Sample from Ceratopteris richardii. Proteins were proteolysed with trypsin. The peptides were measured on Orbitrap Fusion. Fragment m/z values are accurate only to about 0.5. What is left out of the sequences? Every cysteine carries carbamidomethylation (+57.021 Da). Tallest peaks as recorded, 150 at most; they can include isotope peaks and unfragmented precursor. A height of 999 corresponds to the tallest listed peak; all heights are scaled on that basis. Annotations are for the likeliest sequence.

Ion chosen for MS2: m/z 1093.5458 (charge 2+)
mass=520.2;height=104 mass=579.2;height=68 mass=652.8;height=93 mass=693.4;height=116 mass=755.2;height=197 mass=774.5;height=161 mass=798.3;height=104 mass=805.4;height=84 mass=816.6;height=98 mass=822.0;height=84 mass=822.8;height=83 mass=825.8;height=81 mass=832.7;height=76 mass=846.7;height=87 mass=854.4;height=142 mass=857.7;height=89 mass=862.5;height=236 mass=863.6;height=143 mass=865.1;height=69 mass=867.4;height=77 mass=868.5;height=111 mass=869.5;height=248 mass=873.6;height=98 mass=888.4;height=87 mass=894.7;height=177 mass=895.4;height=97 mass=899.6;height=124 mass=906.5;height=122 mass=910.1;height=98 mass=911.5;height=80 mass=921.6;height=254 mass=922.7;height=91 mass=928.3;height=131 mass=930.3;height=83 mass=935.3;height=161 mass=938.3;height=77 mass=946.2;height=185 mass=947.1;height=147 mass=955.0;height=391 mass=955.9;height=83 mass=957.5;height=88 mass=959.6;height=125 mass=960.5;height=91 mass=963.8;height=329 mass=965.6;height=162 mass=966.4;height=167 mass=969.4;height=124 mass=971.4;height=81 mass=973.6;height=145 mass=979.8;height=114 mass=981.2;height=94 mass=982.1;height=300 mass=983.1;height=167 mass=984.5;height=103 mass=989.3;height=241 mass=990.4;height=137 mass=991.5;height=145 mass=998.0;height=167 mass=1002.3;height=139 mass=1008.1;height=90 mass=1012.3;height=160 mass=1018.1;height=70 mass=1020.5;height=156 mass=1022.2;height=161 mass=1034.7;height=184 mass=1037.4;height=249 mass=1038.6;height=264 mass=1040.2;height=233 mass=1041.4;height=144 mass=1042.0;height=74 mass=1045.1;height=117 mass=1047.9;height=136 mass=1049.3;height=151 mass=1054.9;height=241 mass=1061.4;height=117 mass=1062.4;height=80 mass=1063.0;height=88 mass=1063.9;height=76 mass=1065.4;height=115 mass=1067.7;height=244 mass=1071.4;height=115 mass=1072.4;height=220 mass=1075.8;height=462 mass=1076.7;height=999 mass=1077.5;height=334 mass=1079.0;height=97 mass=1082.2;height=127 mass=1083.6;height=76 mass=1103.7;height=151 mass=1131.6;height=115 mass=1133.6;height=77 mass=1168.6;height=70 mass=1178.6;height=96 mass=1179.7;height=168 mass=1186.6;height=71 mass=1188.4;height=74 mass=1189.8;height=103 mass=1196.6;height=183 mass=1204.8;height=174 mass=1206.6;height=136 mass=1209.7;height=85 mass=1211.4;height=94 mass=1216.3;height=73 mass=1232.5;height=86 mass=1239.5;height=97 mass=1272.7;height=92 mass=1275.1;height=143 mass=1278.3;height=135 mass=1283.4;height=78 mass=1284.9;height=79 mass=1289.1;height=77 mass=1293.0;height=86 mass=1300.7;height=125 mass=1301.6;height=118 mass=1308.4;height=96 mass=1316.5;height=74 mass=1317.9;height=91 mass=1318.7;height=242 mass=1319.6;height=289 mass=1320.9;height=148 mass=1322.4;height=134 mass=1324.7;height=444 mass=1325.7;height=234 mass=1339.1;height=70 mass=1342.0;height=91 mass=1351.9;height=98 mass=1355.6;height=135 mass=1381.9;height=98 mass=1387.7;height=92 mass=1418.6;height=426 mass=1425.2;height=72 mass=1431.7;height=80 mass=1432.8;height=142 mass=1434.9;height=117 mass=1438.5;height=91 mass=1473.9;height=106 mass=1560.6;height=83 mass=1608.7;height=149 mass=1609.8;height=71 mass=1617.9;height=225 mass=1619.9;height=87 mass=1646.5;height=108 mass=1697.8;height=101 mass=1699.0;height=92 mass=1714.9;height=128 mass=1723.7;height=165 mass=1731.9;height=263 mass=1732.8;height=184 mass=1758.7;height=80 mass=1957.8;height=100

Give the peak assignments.
805.4 (y6), 862.5 (y7), 863.6 (y7 isotope), 868.5 (b8), 955.0 (b17++), 963.8 (y17++), 1083.6 (b10), 1103.7 (y9), 1168.6 (a11), 1178.6 (b11-H2O), 1186.6 (y10-H2O), 1196.6 (b11), 1204.8 (y10), 1300.7 (y11-H2O), 1318.7 (y11), 1324.7 (b12), 1325.7 (b12 isotope), 1431.7 (y12), 1608.7 (b15), 1609.8 (b15 isotope), 1617.9 (y14), 1731.9 (y15), 1732.8 (y15 isotope)

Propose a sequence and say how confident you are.
FLGHNGEINTLQGNLNWMK [0.99]

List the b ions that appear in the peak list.
b8, b10, b11, b12, b15 and b17.

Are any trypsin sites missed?
The peptide contains none.